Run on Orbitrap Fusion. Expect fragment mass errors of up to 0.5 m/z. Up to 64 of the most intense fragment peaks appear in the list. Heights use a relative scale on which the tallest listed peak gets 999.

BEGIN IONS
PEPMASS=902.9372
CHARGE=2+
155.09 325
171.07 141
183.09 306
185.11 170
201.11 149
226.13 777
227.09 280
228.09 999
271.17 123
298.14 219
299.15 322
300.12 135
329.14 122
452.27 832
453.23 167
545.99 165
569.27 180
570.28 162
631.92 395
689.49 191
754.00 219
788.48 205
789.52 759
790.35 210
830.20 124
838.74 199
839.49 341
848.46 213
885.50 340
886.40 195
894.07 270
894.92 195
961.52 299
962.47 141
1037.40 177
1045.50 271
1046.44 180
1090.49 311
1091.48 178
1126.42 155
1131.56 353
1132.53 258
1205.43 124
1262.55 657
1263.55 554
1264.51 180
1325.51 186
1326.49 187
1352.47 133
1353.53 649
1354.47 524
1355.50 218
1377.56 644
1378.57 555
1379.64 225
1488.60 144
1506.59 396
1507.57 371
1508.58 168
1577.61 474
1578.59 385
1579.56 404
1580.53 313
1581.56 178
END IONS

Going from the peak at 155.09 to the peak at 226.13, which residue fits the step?
A residue mass of 71.04, that of alanine (A), matches the observed gap of 71.04.

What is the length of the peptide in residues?
The peptide has 17 residues.

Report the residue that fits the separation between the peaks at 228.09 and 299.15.
The peaks are 71.06 apart, matching alanine (A) with residue mass 71.04.

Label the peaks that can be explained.
228.09,b3
452.27,y4
226.13,y2
789.52,y14²⁺
1262.55,y11
1353.53,b13
1377.56,y12
1378.57,y12+i
1263.55,y11+i
1354.47,b13+i
1577.61,y14
1506.59,y13
631.92,y11²⁺
1578.59,y14+i
1507.57,y13+i
155.09,y1
299.15,b4
1090.49,y9
961.52,y8
894.07,parent-H2O²⁺
754.00,y13²⁺
848.46,y7
838.74,y15²⁺
689.49,y12²⁺
1325.51,a13
1091.48,y9+i
453.23,y4+i
545.99,y9²⁺
1488.60,y13-H2O
962.47,y8+i
1205.43,y10
271.17,a4

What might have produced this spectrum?
GAVAEDGDELR(+10.01)TEPEAK(+8.01)
Est. probability: 0.99

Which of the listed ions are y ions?
y1, y2, y4, y7, y8, y9, y10, y11, y12, y13, y14 and y15.

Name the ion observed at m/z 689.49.
Peak at m/z 689.49, assigned y12²⁺: the last 12 residues (DGDELRTEPEAK), charge 2+.

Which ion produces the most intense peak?
Peak at m/z 228.09, assigned b3: the first 3 residues (GAV), charge 1+.